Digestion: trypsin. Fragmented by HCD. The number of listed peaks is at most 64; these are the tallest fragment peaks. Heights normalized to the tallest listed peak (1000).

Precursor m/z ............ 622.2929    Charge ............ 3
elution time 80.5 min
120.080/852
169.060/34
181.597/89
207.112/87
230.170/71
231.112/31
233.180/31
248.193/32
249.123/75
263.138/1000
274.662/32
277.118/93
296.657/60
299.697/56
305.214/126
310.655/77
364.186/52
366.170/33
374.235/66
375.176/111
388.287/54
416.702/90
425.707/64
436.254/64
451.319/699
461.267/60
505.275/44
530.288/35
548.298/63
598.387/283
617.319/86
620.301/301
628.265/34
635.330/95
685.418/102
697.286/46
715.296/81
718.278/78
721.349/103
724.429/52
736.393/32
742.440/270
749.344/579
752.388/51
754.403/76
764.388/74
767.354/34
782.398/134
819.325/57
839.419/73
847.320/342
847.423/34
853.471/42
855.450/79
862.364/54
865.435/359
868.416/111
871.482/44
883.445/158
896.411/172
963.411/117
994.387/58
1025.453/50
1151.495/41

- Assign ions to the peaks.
  immonium F: 120.080
int EF-CO: 249.123
int EF: 277.118
y2 2+: 299.697
whole tag: 305.214
b1: 436.254
y1: 451.319
b2-H3PO4: 505.275
y2: 598.387
b3-H3PO4: 620.301
y3: 685.418
b3: 718.278
y4-H2O: 724.429
y4: 742.440
b4-H3PO4: 749.344
a4: 819.325
b4: 847.320
y5-H2O: 853.471
y5: 871.482
b5-H3PO4: 896.411
b5: 994.387
b6-H3PO4: 1025.453

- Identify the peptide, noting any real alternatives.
  [TMTpro]-MS[Phospho]DEFEGSFK[TMTpro] [near certain]

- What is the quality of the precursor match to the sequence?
  Theory gives m/z 622.2943; the error is then -2.3 ppm.

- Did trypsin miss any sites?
  There are none.